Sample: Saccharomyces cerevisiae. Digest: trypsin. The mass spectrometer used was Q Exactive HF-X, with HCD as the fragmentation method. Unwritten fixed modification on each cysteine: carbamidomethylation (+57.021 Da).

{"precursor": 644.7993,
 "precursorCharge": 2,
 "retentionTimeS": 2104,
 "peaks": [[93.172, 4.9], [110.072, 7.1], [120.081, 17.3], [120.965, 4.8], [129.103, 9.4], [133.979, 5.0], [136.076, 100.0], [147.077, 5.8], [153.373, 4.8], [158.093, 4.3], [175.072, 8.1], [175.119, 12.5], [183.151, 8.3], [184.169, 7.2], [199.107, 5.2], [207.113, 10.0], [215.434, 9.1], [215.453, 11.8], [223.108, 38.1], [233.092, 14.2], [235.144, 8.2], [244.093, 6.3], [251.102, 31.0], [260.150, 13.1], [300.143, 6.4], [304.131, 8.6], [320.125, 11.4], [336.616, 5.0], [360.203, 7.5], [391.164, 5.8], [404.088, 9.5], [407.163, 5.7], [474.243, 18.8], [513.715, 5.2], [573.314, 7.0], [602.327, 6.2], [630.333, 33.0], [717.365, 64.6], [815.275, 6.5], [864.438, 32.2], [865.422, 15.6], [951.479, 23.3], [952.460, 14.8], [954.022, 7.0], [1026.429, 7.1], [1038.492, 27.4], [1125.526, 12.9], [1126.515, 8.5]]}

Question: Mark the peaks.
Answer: 120.08 is imm(F) | 136.08 is imm(Y) | 147.08 is SS-CO internal | 158.09 is y1-NH3 | 175.07 is SS internal | 175.12 is y1 | 223.11 is a2 | 233.09 is b2-H2O | 251.10 is b2 | 320.13 is b3-H2O | 360.20 is y3 | 407.16 is b4-H2O | 474.24 is y4 | 573.31 is y5 | 630.33 is y6 | 717.37 is y7 | 864.44 is y8 | 951.48 is y9 | 1038.49 is y10 | 1125.53 is y11

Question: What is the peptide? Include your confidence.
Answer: YSSSFSGVNANR
Chance of being right: 99%
Close rivals: none in contention

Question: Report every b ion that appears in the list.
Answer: b2.

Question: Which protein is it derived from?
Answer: Exodeoxyribonuclease 1 (EXO1, P39875), residues 584 to 595.

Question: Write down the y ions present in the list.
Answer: y1, y3, y4, y5, y6, y7, y8, y9, y10 and y11.